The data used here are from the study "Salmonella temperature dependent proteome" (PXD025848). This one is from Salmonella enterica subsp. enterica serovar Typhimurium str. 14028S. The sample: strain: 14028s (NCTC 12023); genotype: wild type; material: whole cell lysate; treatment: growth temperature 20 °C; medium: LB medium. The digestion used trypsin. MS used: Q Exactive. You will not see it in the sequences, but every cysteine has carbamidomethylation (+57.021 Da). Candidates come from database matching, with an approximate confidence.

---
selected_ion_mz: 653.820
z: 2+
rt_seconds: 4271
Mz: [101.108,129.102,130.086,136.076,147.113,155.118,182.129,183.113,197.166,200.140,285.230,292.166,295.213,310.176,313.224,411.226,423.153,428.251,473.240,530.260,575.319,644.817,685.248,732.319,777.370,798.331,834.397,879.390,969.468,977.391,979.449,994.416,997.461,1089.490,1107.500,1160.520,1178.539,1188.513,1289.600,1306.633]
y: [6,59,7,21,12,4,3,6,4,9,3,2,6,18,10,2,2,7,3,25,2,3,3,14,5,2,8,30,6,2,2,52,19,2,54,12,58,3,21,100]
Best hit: KAIDFSDGYYK
Confidence: 0.99
Modified residues: none; Formula: C61H87N13O19; Cleavages seen: 9 of 10; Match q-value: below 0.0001; Measured neutral mass: 1305.625 Da
Peak identities:
precursor 1306.633
y1-H2O 129.102
y10 1178.539
y9 1107.500
y8 994.416
y7 879.390
y4 530.260
imm Y 136.076
b9 997.461
y2 310.176
y6 732.319
y1 147.113
b10 1160.520
b3 313.224
b2 200.140
b8 834.397
y1-NH3 130.086
b4 428.251
a1 101.108
b3-H2O 295.213
b2-NH3 183.113
a9 969.468
b7 777.370
y3 473.240
precursor-H2O 2+ 644.817
b2-H2O 182.129
a3 285.230
b5 575.319
b9-H2O 979.449
y9-H2O 1089.490
y2-H2O 292.166
b4-NH3 411.226
y8-NH3 977.391
internal-SDGY 423.153